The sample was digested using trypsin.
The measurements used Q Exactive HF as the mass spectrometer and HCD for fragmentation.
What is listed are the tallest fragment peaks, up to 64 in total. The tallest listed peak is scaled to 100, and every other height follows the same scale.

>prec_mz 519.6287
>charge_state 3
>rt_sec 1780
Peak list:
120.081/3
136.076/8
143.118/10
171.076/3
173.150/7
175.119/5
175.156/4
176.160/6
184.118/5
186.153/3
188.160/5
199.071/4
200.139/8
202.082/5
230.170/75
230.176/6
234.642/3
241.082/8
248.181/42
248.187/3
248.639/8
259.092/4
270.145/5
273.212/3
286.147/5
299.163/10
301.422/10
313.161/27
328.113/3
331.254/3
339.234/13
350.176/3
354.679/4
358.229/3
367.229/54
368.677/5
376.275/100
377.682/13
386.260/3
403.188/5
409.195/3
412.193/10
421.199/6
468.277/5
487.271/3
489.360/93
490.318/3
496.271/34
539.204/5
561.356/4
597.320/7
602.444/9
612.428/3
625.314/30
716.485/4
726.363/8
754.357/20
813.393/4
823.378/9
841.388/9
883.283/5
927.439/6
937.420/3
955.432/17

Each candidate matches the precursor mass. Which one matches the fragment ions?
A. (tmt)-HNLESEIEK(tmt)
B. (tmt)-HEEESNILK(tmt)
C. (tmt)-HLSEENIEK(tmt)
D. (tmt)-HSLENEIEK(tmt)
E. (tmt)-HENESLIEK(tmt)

B, sequence (tmt)-HEEESNILK(tmt). Matches (b and y ions) = 3 for A, 15 for B, 3 for C, 3 for D and 5 for E.

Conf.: very high, 99%
Identified fragments: y1 at 376.275, y2 at 489.360, y3 at 602.444, y4 at 716.485, b1 at 367.229, b1++ at 184.118, b2 at 496.271, b2++ at 248.639, b3 at 625.314, b3++ at 313.161, b4 at 754.357, b4++ at 377.682, b5 at 841.388, b5++ at 421.199, b6 at 955.432, b4-H2O++ at 368.677, b5-H2O at 823.378, b5-H2O++ at 412.193, b6-H2O at 937.420, a1 at 339.234, a2 at 468.277, a3 at 597.320, a4 at 726.363, a5 at 813.393, a6 at 927.439, int. SN at 202.082, int. EE-H2O at 241.082, int. EE at 259.092, whole tag at 230.170